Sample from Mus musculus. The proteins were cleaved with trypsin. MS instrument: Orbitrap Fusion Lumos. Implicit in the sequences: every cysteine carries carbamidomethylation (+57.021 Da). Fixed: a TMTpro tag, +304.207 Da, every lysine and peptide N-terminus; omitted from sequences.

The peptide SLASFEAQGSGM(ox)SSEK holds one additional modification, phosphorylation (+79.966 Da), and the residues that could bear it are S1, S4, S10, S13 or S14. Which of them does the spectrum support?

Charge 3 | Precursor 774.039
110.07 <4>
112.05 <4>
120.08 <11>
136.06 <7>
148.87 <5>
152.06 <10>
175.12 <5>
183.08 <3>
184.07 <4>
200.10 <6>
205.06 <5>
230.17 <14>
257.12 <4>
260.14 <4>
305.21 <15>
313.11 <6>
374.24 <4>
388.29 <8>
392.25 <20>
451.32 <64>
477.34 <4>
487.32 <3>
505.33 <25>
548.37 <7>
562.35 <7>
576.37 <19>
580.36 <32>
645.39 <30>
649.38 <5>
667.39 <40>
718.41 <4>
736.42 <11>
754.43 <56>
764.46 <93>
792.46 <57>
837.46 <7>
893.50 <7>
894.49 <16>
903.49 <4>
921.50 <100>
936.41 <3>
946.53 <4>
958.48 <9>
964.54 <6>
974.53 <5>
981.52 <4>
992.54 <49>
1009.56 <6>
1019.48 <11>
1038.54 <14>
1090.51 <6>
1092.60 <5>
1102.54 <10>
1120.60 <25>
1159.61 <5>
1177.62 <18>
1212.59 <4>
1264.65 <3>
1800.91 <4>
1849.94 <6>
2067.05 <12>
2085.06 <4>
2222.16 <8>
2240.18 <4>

The modification is placed on S4, which gives SLAS(ph)FEAQGSGM(ox)SSEK. S4 accounts for b1 at 392.25, b2 at 505.33 and b3 at 576.37, which S1 cannot do. On the basis of b6 at 1019.48, b7 at 1090.51 and y8 at 1102.54, the site that fits is S4, not S10. Take y4 at 754.43, b6 at 1019.48 and y8 at 1102.54: this evidence fits S4 and not S13.

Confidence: confident, 99%
Peak identities: imm. F = 120.08, internal AQ = 200.10, internal GM(ox) = 205.06, internal AQG = 257.12, intact tag = 305.21, b1 = 392.25, y1 = 451.32, a2 = 477.34, b2-H2O = 487.32, b2 = 505.33, a3 = 548.37, y2-H2O = 562.35, b3 = 576.37, y2 = 580.36, b4-H3PO4 = 645.39, y3-H2O = 649.38, y3 = 667.39, y4-H2O = 736.42, y4 = 754.43, b5-H3PO4 = 792.46, y5-CH4SO = 837.46, y6-CH4SO = 894.49, b6-H3PO4 = 921.50, y6 = 958.48, y7-CH4SO = 981.52, b7-H3PO4 = 992.54, b6 = 1019.48, y8-CH4SO = 1038.54, b7 = 1090.51, y8 = 1102.54, b8-H3PO4 = 1120.60, b9-H3PO4 = 1177.62, y9-H2O = 1212.59, b10-H3PO4 = 1264.65